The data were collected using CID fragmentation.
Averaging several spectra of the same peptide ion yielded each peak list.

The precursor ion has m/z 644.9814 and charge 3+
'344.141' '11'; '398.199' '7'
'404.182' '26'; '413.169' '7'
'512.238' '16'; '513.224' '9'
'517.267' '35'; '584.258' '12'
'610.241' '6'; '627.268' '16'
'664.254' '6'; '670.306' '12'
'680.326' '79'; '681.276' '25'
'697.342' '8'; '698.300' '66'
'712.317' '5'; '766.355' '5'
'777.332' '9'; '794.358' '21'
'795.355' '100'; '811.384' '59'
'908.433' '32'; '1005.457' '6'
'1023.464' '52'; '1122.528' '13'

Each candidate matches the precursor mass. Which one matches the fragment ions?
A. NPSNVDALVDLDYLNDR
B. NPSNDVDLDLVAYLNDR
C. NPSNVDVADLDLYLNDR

Candidate A. Counting the matched b and y ions gives 12 for A, 5 for B and 7 for C.

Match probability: 99%
Ion assignments: y3 404.182, y4 517.267, y5 680.326, y6 795.355, y7 908.433, y8 1023.464, y9 1122.528, b4 413.169, b5 512.238, b6 627.268, b7 698.300, b8 811.384, y6-H2O 777.332, y8-H2O 1005.457, b6-NH3 610.241, b7-NH3 681.276, b8-NH3 794.358, a7 670.306, internal DLD 344.141, internal PSNV 398.199, internal PSNVD 513.224, internal PSNVDA 584.258